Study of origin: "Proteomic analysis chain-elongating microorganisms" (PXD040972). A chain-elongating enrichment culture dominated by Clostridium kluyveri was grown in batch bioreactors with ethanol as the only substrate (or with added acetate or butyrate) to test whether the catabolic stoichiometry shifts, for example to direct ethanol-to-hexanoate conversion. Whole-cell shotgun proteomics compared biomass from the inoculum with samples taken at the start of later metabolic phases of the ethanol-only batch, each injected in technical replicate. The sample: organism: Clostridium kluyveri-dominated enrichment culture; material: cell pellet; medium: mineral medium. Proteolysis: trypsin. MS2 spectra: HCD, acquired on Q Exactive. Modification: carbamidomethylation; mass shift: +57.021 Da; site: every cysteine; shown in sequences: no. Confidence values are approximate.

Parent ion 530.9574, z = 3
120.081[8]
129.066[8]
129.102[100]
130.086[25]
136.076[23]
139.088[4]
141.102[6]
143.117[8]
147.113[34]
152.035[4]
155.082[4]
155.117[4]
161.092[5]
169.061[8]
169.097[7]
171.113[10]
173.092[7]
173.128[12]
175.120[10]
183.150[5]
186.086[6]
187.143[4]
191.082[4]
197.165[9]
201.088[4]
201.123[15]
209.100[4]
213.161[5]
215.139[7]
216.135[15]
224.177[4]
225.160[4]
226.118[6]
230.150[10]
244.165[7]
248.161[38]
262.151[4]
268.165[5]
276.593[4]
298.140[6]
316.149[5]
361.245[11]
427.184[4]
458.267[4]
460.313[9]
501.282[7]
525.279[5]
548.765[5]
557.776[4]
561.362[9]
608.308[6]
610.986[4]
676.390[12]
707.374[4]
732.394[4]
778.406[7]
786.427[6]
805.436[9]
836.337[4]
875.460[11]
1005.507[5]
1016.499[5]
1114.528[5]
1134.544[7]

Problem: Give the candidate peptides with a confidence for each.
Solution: KLSKEEAEDTVITK
Confidence in the match: 99%
Alternatives: none found

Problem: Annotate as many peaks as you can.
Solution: 129.102 = y1-H2O; 248.161 = y2; 147.113 = y1; 130.086 = y1-NH3; 676.390 = y6; 361.245 = y3; 230.150 = y2-H2O; 561.362 = y5; 460.313 = y4; 805.436 = y7; 1134.544 = y10; 298.140 = internal DTV-H2O; 786.427 = b7; 316.149 = internal DTV; 1005.507 = y9; 525.279 = precursor-NH3+++; 1114.528 = b10-NH3; 557.776 = b10-NH3++; 225.160 = b2-NH3; 224.177 = b2-H2O

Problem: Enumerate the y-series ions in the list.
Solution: y1, y2, y3, y4, y5, y6, y7, y9 and y10.